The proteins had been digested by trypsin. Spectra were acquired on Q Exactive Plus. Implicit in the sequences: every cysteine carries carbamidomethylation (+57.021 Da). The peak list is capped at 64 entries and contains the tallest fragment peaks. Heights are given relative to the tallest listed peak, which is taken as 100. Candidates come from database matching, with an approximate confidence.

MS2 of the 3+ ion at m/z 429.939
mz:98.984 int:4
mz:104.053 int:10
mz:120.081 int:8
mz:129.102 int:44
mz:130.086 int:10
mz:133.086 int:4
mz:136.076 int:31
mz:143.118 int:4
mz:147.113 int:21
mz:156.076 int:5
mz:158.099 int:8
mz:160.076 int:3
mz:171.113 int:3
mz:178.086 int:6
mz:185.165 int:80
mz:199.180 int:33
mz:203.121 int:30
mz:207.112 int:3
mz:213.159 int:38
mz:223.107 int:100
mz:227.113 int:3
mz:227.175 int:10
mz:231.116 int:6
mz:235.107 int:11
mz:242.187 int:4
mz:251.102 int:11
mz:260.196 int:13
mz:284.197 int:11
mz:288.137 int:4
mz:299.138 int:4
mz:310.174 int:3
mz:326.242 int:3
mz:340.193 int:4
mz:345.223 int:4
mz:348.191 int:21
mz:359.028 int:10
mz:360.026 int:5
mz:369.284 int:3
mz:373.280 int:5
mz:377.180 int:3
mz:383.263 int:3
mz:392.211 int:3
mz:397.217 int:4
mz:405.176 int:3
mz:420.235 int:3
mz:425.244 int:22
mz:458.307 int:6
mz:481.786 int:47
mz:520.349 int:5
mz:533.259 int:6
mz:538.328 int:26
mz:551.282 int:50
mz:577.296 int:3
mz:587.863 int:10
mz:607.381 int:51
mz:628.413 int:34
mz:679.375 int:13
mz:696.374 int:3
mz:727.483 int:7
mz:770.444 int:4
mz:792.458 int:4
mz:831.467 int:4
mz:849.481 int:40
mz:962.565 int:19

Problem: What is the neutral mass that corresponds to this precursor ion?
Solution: 1286.795 Da, found by subtracting 1.00728 from the m/z and multiplying the difference by 3.

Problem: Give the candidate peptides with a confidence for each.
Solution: IVILGLKPGSYK, probability 0.99

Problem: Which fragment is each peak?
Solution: 147.113 y1, 310.174 y2, 551.282 y5, 679.375 y6, 340.193 y6 2+, 792.458 y7, 849.481 y8, 425.244 y8 2+, 962.565 y9, 481.786 y9 2+, 538.328 y10 2+, 587.863 y11 2+, 213.159 b2, 326.242 b3, 129.102 y1-H2O, 130.086 y1-NH3, 831.467 y8-H2O, 185.165 a2, 143.118 internal LG-CO, 171.113 internal LG, 199.180 internal IL-CO, 223.107 internal SY-CO, 227.175 internal IL, 242.187 internal LK, 251.102 internal SY, 284.197 internal ILG, 383.263 internal VILG, 405.176 internal PGSY, 136.076 immonium Y

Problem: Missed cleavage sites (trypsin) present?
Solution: Missed cleavages: none.

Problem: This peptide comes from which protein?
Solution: Glucosidase II subunit alpha (NEZAVI_LOCUS6375, A0A9P0H6F1), residues 856 to 867.

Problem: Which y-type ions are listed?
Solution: y1, y2, y5, y6, y7, y8, y9, y10 and y11.